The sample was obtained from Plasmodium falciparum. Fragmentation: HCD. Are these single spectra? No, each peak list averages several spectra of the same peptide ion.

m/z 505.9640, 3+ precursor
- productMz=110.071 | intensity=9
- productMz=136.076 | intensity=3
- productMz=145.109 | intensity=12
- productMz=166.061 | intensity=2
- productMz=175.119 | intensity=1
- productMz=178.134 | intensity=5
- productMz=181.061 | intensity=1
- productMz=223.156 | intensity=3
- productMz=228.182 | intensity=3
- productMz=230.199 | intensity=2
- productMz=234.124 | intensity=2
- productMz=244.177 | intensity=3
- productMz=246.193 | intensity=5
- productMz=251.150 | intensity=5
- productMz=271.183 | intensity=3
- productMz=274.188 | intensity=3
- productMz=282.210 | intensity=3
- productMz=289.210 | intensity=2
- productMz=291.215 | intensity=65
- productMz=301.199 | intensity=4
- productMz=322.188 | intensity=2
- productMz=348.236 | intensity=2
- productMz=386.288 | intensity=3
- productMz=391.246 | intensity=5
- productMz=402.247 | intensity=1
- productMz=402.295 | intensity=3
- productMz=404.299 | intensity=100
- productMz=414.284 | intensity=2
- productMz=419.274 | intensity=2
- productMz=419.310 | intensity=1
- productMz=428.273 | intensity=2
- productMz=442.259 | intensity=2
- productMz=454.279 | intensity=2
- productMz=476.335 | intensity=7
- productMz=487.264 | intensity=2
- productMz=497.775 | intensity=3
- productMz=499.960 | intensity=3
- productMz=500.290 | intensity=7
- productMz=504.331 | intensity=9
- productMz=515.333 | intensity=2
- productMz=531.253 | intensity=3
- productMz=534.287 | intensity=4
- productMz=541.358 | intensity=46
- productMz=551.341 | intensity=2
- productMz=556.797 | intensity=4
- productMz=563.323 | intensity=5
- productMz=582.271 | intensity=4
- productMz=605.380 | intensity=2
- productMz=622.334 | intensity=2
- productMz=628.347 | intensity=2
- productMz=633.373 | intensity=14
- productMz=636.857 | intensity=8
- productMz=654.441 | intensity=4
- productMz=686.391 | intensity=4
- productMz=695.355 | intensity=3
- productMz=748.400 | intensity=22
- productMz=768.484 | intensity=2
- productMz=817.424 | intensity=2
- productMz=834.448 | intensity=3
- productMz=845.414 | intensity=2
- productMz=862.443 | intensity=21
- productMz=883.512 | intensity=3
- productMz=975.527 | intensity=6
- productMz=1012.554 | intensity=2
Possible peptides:
  (+144.10)-VFLEDNLHLK(+144.10), probability 99%
Formula: C65[13C]6H114N16[15N]2O18
Share of listed intensity explained: 83%
Bond coverage: 9 of 9
Order not fixed by the main ion series: none
Assigned peaks:
110.071: imm H
145.109: whole tag
223.156: int LH-CO
244.177: b1
251.150: int LH
271.183: y3++
274.188: y1-NH3
291.215: y1
386.288: y2-H2O
391.246: b2
404.299: y2
442.259: y6++
476.335: a3
497.775: y7-H2O++
499.960: parent-H2O+++
500.290: parent-NH3+++
504.331: b3
541.358: y3
556.797: b8++
563.323: y8++
605.380: a4
628.347: y9-NH3++
633.373: b4
636.857: y9++
654.441: y4
748.400: b5
768.484: y5
834.448: a6
845.414: b6-NH3
862.443: b6
883.512: y6
975.527: b7
1012.554: y7